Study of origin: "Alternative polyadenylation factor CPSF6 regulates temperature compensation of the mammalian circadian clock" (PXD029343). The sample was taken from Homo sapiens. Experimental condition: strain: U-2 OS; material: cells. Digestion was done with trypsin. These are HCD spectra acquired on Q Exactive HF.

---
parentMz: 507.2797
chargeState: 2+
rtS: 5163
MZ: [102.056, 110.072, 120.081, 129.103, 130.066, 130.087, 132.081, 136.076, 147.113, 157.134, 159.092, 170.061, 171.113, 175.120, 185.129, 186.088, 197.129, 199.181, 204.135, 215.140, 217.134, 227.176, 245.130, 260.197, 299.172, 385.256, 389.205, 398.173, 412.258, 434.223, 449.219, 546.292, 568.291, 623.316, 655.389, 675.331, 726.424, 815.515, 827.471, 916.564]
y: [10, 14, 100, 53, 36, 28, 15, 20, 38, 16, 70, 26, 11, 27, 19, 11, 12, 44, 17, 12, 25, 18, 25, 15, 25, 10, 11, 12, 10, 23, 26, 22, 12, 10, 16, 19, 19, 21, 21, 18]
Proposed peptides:
* WTAFTFLK	99%
Modified residues: none
Molecular formula: C52H72N10O11
Monoisotopic mass: 1012.5382 Da
Precursor mass error: +6.5 ppm
Cleavages seen: 5 of 7
Protein: Mediator of RNA polymerase II transcription subunit 24 (MED24, O75448)
Location: 305-312
Species: Homo sapiens
Annotated peaks: imm F = 120.081, y1-18 = 129.103, y1-17 = 130.087, y1 = 147.113, imm W = 159.092, y2 = 260.197, y5 = 655.389, y6 = 726.424, y7 = 827.471